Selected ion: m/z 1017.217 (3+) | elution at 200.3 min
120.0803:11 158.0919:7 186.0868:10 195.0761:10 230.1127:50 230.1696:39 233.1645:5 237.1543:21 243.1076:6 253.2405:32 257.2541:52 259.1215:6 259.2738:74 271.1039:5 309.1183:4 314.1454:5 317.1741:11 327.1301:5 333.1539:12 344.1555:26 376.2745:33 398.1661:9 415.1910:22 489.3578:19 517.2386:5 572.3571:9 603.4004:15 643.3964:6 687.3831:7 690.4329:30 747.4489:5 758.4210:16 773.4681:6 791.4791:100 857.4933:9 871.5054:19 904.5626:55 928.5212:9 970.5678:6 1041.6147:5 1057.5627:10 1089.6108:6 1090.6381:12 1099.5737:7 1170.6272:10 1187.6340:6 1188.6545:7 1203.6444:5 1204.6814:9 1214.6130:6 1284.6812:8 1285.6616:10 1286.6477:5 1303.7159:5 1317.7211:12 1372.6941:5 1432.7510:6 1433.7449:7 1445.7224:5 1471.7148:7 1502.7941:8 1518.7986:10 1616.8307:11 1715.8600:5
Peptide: TQNAFLADVK[TMT6plex]DVAENNWITSNLK[TMT6plex], 99%
Calculated mass: 3048.6286 Da
Intensity explained: 57%
Backbone bonds with an ion: 14 of 22
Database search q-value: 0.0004
Protein match: C-type lectin domain-containing protein (MGAL_10B066371, A0A8B6DQ42)
Taxon: Mytilus galloprovincialis
Observed mass: 3048.629 Da
Order not shown by the fragments: T1-Q2, F5-K10, A13-N15
Fragment assignments:
120.0803 11 imm F
158.0919 7 NA-CO internal
186.0868 10 NA internal
195.0761 10 none
230.1127 50 b2
230.1696 39 tag ion
233.1645 5 none
237.1543 21 none
243.1076 6 QN internal
253.2405 32 none
257.2541 52 none
259.1215 6 none
259.2738 74 none
271.1039 5 none
309.1183 4 none
314.1454 5 QNA internal
317.1741 11 none
327.1301 5 b3-NH3
333.1539 12 NAF internal
344.1555 26 b3
376.2745 33 y1
398.1661 9 b4-NH3
415.1910 22 b4
489.3578 19 y2
517.2386 5 none
572.3571 9 DVK[TMT6plex] internal
603.4004 15 y3
643.3964 6 ADVK[TMT6plex] internal
687.3831 7 DVK[TMT6plex]D internal
690.4329 30 y4
747.4489 5 none
758.4210 16 none
773.4681 6 y5-H2O
791.4791 100 y5
857.4933 9 none
871.5054 19 none
904.5626 55 y6
928.5212 9 none
970.5678 6 none
1041.6147 5 none
1057.5627 10 none
1089.6108 6 none
1090.6381 12 y7
1099.5737 7 none
1170.6272 10 none
1187.6340 6 none
1188.6545 7 none
1203.6444 5 none
1204.6814 9 y8
1214.6130 6 none
1284.6812 8 none
1285.6616 10 none
1286.6477 5 none
1303.7159 5 none
1317.7211 12 b10
1372.6941 5 none
1432.7510 6 b11
1433.7449 7 b11 iso1
1445.7224 5 none
1471.7148 7 none
1502.7941 8 none
1518.7986 10 y11
1616.8307 11 none
1715.8600 5 y13-NH3

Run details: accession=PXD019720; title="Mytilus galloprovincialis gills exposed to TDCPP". The biological material was derived from Mytilus galloprovincialis. Recorded for this sample: run type: fraction series; material: gills; mixed conditions: control, solvent control (acetone) and TDCPP 10 µg/L at 7 and 28 days; extract: high pH reversed-phase peptide fraction; fraction: fraction 5. Proteolytic enzyme: trypsin. Instrument for these spectra: LTQ Orbitrap Elite.